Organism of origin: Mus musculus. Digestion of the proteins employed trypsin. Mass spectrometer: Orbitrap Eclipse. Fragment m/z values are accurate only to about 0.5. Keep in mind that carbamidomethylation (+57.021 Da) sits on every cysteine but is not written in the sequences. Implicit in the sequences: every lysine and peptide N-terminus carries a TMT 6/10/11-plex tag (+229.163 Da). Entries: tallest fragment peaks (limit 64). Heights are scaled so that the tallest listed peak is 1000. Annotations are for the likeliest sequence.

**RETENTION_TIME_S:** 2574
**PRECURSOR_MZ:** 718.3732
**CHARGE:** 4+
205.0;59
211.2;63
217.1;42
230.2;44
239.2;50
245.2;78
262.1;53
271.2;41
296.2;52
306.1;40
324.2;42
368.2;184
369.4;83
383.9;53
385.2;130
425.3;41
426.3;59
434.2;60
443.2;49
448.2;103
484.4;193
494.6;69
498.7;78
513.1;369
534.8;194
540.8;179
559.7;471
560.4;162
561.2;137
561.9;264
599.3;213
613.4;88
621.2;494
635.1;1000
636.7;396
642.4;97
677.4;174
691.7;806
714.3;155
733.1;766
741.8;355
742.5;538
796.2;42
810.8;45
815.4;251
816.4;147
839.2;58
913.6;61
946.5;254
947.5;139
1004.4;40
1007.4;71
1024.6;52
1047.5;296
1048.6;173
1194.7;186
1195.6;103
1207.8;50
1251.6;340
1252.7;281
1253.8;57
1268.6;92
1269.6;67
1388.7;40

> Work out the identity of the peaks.
y3 +PLR (385.2), y4 +V (484.4), y5 +E (613.4), y6 +T (714.3), y7 +T (815.4), y8 +M (946.5), y9 +T (1047.5), y10 +F (1194.7), y11 +G (1251.6), y12 +H (1388.7), b2 +GR (443.2), b5++ +PPE (383.9), b6++ +E (448.2), b7 +E (1024.6), b7++ (513.1), b8++ +P (561.2), b9 +F (1268.6), b9++ (635.1), b10++ +I (691.7), b11++ +T (741.8), b12+++ +H (540.8), b13++ +G (839.2), b13+++ (559.7), b15+++ +FT (642.4), y3-NH3 (368.2), b2-H2O (425.3), b2-NH3 (426.3), b11-H2O++ (733.1), y7 isotope (816.4), y8 isotope (947.5), y9 isotope (1048.6), y10 isotope (1195.6), y11 isotope (1252.7), b9 isotope (1269.6)

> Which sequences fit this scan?
GRPPEEEPFITHGFTMTTEVPLR 0.99